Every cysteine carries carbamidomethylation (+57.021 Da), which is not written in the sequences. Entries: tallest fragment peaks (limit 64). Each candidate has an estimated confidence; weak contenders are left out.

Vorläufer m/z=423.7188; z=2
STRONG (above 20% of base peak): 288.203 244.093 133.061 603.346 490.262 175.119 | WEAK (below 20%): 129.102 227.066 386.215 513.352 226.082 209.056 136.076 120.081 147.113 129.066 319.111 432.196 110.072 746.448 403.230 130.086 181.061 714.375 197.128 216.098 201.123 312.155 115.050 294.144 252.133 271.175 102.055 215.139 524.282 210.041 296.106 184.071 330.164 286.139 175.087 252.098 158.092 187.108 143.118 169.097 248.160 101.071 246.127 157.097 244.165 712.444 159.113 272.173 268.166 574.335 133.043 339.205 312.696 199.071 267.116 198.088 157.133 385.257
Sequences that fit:
#1 DQISDIR [0.99]
Modifications: none
Chemical formula: C34H59N11O14
Theoretical neutral mass: 845.4243 Da
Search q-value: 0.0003
Protein: Protein CIP2A (Cip2a, Q8BWY9)
Position in protein: 614-620
Stretches of unproven order: D1-Q2
Ions assigned: Imm-Q 101.07; y(1)-17 158.09; y(1) 175.12; internal IS 201.12; a(2) 216.10; b(2)-18 226.08; b(2)-17 227.07; b(2) 244.09; y(2)-17 271.18; y(2) 288.20; y(3) 403.23; y(4) 490.26; y(5) 603.35; y(6)-17 714.38

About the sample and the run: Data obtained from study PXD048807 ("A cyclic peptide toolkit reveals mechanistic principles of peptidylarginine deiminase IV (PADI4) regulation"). The biological source of the sample is Mus musculus. Conditions of this sample: strain: E14 mouse embryonic stem cells; material: cell lysate; genotype: stable expression of human PADI4; extract: cyclic peptide pull-down. Digested with trypsin. Instrument used: Q Exactive. Fragmentation used: HCD.